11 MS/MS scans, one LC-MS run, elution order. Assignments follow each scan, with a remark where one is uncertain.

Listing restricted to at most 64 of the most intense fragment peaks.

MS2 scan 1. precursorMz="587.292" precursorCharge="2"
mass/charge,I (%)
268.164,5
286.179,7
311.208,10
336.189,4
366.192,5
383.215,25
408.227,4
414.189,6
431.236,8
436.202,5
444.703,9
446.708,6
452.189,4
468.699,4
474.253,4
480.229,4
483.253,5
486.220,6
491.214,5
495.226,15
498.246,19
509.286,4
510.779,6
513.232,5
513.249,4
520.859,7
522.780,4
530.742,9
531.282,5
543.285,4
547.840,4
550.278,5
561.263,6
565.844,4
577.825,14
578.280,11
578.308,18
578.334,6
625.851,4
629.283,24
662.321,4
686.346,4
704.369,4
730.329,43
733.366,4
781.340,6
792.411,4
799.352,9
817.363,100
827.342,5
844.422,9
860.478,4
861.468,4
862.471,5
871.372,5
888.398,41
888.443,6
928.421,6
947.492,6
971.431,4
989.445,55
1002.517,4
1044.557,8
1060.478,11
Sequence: not identified
Neutral mass: 1172.569 Da

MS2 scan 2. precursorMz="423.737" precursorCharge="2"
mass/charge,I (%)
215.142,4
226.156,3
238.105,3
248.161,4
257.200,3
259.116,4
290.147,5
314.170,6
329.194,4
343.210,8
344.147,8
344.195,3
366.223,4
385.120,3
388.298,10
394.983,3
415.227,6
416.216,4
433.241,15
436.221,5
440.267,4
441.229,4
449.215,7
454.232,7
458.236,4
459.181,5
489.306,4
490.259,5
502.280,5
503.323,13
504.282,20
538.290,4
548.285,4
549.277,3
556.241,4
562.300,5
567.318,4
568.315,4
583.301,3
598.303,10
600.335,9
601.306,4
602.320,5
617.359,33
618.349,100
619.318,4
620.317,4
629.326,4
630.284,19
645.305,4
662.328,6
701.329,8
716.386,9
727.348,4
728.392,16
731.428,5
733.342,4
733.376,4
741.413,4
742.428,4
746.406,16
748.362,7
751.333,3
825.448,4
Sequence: DLDDLKK
How sure: 45%
Neutral mass: 845.459 Da
Annotated peaks: y3 at 388.298, y4 at 503.323, y5 at 618.349, y6 at 731.428, y6^2 at 366.223, b3 at 344.147, b4 at 459.181, y2-H2O at 257.200, y5-H2O at 600.335, parent-NH3^2 at 415.227

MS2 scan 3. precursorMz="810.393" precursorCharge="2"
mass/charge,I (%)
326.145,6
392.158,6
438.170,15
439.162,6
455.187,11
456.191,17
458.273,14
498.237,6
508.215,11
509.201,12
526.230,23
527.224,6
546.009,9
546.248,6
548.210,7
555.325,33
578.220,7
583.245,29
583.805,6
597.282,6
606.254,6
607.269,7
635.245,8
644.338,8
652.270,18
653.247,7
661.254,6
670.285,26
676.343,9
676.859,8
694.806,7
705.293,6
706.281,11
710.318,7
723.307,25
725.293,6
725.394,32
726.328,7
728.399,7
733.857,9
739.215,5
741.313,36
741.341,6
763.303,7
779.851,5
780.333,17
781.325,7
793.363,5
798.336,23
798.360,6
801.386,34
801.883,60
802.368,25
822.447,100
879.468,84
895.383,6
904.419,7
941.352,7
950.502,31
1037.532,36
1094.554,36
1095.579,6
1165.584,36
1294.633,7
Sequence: unidentified
Neutral mass: 1618.771 Da

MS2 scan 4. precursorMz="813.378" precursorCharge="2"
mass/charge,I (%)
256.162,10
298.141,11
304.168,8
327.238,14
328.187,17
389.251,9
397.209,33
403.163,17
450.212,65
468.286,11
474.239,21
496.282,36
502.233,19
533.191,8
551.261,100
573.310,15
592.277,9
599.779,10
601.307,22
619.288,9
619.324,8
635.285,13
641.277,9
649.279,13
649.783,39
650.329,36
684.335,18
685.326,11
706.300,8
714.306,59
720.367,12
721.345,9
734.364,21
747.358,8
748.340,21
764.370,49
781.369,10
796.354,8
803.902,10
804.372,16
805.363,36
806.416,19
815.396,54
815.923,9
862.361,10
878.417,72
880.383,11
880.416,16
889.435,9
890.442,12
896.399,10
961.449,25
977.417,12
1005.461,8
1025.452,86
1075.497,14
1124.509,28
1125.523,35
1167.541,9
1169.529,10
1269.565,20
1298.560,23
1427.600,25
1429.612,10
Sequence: no peptide assigned
Neutral mass: 1624.741 Da

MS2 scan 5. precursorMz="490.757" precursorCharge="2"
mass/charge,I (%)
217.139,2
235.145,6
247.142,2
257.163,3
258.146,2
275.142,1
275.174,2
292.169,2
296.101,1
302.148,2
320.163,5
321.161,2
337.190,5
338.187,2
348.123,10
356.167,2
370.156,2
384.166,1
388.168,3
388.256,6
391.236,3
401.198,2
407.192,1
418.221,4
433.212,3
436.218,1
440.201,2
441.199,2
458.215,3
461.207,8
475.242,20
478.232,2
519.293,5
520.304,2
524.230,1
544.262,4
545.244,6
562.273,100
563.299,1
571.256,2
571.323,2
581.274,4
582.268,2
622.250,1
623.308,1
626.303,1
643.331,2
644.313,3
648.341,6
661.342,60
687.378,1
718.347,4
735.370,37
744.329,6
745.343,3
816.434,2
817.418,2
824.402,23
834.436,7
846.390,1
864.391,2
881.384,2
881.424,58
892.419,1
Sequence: VGYVSGWGR
How sure: 98%
Calculated mass: 979.4876 Da
Protein: Haptoglobin (HP, P00738)
Neutral mass: 979.499 Da
Annotated peaks: y3 at 418.221, y4 at 475.242, y5 at 562.273, y6 at 661.342, y7 at 824.402, y8 at 881.424, b3 at 320.163, y3-NH3 at 401.198, y4-NH3 at 458.215, y5-H2O at 544.262, y5-NH3 at 545.244, y6-H2O at 643.331, y6-NH3 at 644.313, y8-NH3 at 864.391, b3-H2O at 302.148, a3 at 292.169, int(GYVS) at 407.192
Likely also present: FVSEMLQK, 2+, precursor 491.26. Ions: b2 at 247.142, y3 at 388.256, y4 at 519.293, y5 at 648.341, y6 at 735.370, y7 at 834.436

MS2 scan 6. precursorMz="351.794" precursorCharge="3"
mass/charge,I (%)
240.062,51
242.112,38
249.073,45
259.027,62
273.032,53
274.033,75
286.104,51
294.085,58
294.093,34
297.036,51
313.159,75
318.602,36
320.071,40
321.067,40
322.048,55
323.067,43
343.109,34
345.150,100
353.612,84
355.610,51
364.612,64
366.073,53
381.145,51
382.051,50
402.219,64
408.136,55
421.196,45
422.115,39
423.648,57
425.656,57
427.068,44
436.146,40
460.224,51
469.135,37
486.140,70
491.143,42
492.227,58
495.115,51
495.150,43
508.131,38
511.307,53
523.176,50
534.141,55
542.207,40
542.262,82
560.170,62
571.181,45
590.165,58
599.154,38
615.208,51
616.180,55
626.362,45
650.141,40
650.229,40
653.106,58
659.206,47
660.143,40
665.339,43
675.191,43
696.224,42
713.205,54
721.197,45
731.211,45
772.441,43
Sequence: no confident match
Neutral mass: 1052.360 Da

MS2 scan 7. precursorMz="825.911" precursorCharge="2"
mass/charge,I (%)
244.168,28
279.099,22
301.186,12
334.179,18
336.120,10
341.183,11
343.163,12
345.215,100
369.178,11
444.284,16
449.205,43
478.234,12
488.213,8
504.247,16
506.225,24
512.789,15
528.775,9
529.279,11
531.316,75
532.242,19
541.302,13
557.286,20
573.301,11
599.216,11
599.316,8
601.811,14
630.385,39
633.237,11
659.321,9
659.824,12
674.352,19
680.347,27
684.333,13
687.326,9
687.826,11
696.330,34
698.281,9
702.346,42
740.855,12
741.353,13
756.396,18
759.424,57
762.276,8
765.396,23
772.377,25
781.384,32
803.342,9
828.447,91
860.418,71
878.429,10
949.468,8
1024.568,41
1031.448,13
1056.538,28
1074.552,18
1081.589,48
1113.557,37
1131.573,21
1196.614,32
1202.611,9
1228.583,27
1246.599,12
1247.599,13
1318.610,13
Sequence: none found
Neutral mass: 1649.807 Da

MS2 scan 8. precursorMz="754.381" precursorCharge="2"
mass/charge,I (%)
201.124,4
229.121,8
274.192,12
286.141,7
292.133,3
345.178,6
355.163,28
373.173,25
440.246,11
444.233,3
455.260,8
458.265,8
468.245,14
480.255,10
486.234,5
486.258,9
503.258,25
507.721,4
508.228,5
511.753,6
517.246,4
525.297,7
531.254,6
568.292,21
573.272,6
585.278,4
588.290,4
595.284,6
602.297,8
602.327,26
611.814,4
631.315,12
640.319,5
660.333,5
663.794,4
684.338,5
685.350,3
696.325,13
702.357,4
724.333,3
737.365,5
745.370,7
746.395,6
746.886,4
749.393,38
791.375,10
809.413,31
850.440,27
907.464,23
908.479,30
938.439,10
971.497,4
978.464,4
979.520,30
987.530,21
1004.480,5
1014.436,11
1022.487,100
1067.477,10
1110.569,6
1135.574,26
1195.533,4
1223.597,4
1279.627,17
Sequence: no confident match
Neutral mass: 1506.747 Da

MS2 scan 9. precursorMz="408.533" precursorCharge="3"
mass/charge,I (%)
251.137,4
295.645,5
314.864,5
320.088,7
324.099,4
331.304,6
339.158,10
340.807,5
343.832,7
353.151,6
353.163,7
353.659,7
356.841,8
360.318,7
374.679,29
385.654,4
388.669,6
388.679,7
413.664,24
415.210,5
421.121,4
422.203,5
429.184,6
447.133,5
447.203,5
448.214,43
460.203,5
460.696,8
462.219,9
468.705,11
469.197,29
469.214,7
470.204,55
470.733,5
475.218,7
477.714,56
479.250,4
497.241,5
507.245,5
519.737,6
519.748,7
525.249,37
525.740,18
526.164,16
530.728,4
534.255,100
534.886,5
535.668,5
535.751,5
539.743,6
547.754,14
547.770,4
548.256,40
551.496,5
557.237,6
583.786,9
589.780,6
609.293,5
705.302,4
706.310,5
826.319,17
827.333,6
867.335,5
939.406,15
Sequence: unassigned
Neutral mass: 1222.577 Da

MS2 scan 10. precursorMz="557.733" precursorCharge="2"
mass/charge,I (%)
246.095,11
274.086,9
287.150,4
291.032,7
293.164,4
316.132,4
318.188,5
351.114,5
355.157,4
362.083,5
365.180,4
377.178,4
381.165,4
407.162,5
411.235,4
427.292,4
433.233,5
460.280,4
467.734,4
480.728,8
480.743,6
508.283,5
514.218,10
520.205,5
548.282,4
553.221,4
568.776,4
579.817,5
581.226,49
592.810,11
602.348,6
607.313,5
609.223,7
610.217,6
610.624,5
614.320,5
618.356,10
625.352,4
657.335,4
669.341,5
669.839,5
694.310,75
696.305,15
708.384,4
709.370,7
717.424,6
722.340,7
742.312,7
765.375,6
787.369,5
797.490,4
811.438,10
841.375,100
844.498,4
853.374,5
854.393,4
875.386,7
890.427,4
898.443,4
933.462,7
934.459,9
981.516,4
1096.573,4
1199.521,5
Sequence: unassigned
Neutral mass: 1113.451 Da

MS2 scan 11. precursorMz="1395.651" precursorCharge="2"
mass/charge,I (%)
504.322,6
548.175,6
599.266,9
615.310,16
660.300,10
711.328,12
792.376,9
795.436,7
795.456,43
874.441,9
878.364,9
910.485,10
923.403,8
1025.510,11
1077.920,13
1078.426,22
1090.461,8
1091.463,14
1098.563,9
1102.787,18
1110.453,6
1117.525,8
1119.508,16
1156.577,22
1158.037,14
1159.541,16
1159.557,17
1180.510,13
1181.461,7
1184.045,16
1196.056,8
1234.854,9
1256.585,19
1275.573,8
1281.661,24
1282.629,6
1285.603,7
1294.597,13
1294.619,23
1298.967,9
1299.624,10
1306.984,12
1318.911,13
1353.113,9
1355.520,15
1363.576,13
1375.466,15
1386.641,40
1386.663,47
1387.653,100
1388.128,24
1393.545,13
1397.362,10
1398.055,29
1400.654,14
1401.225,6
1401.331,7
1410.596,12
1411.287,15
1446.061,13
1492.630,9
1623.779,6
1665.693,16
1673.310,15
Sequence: unknown
Neutral mass: 2789.287 Da

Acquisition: The sample material stems from Homo sapiens. Recorded for this sample: material: cerebral cortex; clinical group: chronic traumatic encephalopathy; extract: sarkosyl-insoluble fraction. Proteins were cut into peptides with trypsin. Data acquired on timsTOF Pro.